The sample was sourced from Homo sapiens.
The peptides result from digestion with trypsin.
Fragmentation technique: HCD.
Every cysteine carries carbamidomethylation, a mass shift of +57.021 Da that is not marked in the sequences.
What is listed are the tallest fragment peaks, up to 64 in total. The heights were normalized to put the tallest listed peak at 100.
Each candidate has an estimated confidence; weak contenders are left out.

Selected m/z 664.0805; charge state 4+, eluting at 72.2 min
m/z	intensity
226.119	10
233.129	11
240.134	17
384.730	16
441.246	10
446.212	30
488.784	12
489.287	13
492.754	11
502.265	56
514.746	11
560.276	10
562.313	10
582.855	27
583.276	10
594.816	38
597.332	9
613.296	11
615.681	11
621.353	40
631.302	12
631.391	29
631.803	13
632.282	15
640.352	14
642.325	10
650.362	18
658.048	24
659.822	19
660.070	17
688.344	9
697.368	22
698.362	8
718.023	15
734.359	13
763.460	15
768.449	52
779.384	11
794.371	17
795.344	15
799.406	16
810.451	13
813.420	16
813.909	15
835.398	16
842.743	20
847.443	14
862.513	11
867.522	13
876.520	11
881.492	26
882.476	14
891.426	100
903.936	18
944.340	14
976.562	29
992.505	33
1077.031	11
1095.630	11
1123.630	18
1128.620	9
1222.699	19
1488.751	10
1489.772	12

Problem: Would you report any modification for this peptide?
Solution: No, nothing to report.

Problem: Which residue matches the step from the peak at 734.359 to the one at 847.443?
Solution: Peak-to-peak difference 113.084; matches leucine or isoleucine (L/I), residue mass 113.084.

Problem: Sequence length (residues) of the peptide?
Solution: Number of residues: 22.

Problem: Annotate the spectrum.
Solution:
- b2-H2O, 240.13
- y8^2, 446.21
- b8^2, 492.75
- b4, 502.27
- y9^2, 514.75
- y10^2, 583.28
- y6-H2O, 613.30
- y6, 631.30
- b10^2, 631.80
- parent-NH3^4, 659.82
- parent-NH3^4 isotope, 660.07
- b11^2, 688.34
- b17^3, 718.02
- b6, 734.36
- b19^3, 779.38
- y7, 794.37
- b13^2, 813.42
- y14^2, 835.40
- b7, 847.44
- y8, 891.43
- y15^2, 903.94
- b12, 1488.75

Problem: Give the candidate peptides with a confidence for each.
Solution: KEMITMLHYDLLHHPYEPSGNK [0.99]